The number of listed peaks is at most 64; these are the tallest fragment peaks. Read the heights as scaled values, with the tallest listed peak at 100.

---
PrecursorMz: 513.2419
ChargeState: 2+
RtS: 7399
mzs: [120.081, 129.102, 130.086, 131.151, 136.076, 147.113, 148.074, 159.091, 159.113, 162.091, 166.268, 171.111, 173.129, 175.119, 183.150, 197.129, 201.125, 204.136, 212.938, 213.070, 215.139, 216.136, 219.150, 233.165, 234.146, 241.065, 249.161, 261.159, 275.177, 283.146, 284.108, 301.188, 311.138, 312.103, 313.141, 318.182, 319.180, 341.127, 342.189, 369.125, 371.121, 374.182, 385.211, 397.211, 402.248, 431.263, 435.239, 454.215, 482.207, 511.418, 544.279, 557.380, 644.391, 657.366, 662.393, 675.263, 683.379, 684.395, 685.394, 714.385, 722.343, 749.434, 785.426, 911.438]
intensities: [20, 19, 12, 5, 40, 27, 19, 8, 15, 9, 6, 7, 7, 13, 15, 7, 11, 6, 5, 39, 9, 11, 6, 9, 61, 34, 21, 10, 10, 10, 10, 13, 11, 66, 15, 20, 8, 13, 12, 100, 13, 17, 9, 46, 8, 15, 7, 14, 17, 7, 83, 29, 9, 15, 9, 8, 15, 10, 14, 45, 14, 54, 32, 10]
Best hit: C(pyrocam)PAGLFYSK
P(correct): 0.75
Precursor neutral mass: 1024.469 Da
Interpreted peaks: 369.13 (b4) | 544.28 (y4) | 312.10 (b3) | 234.15 (y2) | 397.21 (y3) | 714.39 (y6) | 136.08 (immonium Y) | 213.07 (a2) | 241.07 (b2) | 785.43 (y7) | 147.11 (y1) | 318.18 (int. GLF) | 120.08 (immonium F) | 129.10 (y1-H2O) | 482.21 (b5) | 657.37 (y5) | 454.22 (a5) | 341.13 (a4) | 130.09 (y1-NH3) | 311.14 (int. FY) | 216.14 (y2-H2O) | 261.16 (int. LF) | 283.15 (int. FY-CO) | 284.11 (a3) | 233.17 (int. LF-CO)

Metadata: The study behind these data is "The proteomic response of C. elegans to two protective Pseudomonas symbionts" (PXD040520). The sample analysed here came from Caenorhabditis elegans. About 1,500 worms per replicate were lysed with SDS/guanidinium buffer, sonicated with glass beads, reduced, alkylated and digested by SP3. Label-free DDA HCD nanoLC-MS/MS used a 2 h gradient on a 50 cm C18 column with an Orbitrap Fusion Lumos. Experimental condition: material: whole body; genotype: wild type; treatment: Escherichia coli OP50 (control); time: 12 h post L4 (young adult); medium: peptone-free medium plates. For digestion, trypsin was used. Fragmentation by HCD; spectra measured on Orbitrap Fusion Lumos.